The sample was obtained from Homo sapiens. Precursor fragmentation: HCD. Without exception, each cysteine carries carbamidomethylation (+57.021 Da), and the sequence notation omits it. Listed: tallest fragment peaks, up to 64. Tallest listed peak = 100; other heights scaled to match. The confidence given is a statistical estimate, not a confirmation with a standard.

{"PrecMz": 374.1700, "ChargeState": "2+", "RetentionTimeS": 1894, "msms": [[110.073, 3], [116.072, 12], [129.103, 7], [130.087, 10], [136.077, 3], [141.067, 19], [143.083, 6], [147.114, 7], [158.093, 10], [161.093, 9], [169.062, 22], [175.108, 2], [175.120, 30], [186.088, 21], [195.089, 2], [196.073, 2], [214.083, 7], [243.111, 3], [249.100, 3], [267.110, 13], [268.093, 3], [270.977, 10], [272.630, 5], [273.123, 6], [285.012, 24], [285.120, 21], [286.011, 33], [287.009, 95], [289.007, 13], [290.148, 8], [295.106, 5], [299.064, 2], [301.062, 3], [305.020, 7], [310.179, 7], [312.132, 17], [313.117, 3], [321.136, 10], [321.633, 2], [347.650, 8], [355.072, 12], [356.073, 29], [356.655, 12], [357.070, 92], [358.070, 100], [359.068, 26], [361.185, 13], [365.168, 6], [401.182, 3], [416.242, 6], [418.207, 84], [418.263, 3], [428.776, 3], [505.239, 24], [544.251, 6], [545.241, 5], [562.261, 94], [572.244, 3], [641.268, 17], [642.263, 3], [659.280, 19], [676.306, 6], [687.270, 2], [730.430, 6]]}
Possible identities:
1) ANGSGADR: highly likely
Mods: none
Matched intensity: 36%
Source protein: Cytoplasmic protein NCK2 (NCK2, O43639)
Neutral mass: 746.325 Da
Order not fixed by the main ion series: none
Fragment ions:
* 158.093 = a2
* 169.062 = b2-17
* 175.120 = y1
* 186.088 = b2
* 243.111 = b3
* 272.630 = y6-18^2+
* 273.123 = y2-17
* 290.148 = y2
* 312.132 = b4-18
* 313.117 = b4-17
* 361.185 = y3
* 365.168 = parent-18^2+
* 401.182 = y4-17
* 418.207 = y4
* 505.239 = y5
* 544.251 = y6-18
* 562.261 = y6
* 659.280 = y7-17
* 676.306 = y7